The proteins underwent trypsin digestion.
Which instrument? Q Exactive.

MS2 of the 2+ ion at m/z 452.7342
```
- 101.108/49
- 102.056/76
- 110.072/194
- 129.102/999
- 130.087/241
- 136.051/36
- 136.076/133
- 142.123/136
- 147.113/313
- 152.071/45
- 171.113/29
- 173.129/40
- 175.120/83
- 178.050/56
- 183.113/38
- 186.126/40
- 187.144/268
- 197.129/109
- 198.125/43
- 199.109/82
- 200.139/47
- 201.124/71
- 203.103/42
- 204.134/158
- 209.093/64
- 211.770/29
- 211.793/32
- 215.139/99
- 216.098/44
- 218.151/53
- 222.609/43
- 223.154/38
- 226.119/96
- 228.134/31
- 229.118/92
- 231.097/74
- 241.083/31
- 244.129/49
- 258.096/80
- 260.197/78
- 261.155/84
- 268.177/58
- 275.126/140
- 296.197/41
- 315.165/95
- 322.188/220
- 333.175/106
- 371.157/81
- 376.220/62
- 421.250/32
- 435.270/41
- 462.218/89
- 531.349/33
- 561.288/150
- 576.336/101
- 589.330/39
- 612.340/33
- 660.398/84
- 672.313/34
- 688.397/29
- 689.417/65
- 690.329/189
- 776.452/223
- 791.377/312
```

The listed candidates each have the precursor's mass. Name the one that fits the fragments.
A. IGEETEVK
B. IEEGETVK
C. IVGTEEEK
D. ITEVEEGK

D = ITEVEEGK.

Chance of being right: 99%
Annotation:
147.113 y1
204.134 y2
333.175 y3
462.218 y4
561.288 y5
690.329 y6
791.377 y7
215.139 b2
129.102 y1-H2O
130.087 y1-NH3
186.126 y2-H2O
315.165 y3-H2O
222.609 y4-H2O^2
672.313 y6-H2O
197.129 b2-H2O
187.144 a2
101.108 imm(K)
102.056 imm(E)